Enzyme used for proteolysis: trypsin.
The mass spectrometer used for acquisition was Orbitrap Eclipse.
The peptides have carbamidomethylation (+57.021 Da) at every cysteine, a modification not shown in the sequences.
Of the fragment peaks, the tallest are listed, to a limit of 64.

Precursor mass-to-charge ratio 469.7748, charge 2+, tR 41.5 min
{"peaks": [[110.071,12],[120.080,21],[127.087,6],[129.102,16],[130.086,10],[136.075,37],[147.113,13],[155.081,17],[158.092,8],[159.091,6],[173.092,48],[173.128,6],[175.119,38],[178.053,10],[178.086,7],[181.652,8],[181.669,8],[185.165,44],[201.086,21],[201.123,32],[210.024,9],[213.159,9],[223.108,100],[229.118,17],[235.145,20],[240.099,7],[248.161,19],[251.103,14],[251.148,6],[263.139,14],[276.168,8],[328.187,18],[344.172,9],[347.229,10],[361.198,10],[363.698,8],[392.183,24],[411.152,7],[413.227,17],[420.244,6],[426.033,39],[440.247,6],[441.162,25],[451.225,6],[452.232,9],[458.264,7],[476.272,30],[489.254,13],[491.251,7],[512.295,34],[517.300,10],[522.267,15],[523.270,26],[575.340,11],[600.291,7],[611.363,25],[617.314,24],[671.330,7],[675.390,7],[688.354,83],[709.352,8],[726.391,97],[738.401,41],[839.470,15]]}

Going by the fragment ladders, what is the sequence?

The neutral mass of the precursor (m/z 469.7748, 2+) is 937.535 Da.

y series, read from the C-terminus, starting from water plus a proton (19.018):
y1 175.119: +156.101 = R
y2 276.168: +101.049 = T
y3 413.227: +137.059 = H
y4 512.295: +99.068 = V
y5 611.363: +99.068 = V
y6 726.391: +115.028 = D
y7 839.470: +113.079 = L/I
How far from the last y ion to MH+? 99.07 = V

b ladder (N-terminus first), start = proton (1.007):
b2 213.159: +212.152 = a mass that would fit L/I + V
b3 328.187: +115.028 = D

The spectrum matches VLDVVHTR, whose calculated mass is 937.535 Da. Note that the steps do not separate L from I.

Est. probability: 99%
Labelled peaks: y1+ (175.119); y2+ (276.168); y3+ (413.227); y4+ (512.295); y5+ (611.363); y6+ (726.391); y6++ (363.698); y7+ (839.470); y7++ (420.244); b2+ (213.159); b3+ (328.187); y1-NH3+ (158.092); y6-NH3+ (709.352); a2+ (185.165); Imm-H (110.071)